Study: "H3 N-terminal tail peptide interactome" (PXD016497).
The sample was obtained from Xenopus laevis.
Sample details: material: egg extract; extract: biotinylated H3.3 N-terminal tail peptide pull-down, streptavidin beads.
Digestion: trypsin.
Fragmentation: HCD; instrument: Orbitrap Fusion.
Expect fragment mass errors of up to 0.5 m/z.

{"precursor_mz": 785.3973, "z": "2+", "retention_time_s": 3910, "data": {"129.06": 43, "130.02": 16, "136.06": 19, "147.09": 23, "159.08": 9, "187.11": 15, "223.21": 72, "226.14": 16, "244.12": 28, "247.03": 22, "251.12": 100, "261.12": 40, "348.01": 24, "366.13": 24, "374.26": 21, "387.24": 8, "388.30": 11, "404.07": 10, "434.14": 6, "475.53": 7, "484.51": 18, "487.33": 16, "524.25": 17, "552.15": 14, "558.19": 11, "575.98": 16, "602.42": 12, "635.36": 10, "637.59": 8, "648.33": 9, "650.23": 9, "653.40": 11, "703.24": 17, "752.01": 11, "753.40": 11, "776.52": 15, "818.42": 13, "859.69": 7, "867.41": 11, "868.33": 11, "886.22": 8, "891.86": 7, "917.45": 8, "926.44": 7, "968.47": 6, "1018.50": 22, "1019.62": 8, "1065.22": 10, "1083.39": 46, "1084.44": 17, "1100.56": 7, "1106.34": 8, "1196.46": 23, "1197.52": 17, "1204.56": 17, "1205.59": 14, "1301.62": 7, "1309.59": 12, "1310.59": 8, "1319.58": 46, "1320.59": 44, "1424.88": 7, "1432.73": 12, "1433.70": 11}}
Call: HLDWTVDTDLLNK - 99%
Monoisotopic mass: 1568.7835 Da | Matched intensity: 73% | Backbone bonds with an ion: 12 of 12 | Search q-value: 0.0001 | Neutral mass: 1568.780 Da | Residues whose order the peaks leave open: none
Explained peaks: 129.06 is y1-H2O | 147.09 is y1 | 159.08 is Imm-W | 223.21 is a2 | 244.12 is y2-NH3 | 251.12 is b2 | 261.12 is y2 | 366.13 is b3 | 374.26 is y3 | 434.14 is b7++ | 487.33 is y4 | 524.25 is a4 | 552.15 is b4 | 602.42 is y5 | 635.36 is b5-H2O | 653.40 is b5 | 703.24 is y6 | 776.52 is precursor-H2O++ | 818.42 is y7 | 867.41 is b7 | 917.45 is y8 | 968.47 is b8 | 1018.50 is y9 | 1019.62 is y9 isotope | 1083.39 is b9 | 1084.44 is b9 isotope | 1196.46 is b10 | 1197.52 is b10 isotope | 1204.56 is y10 | 1205.59 is y10 isotope | 1301.62 is y11-H2O | 1309.59 is b11 | 1310.59 is b11 isotope | 1319.58 is y11 | 1320.59 is y11 isotope | 1432.73 is y12 | 1433.70 is y12 isotope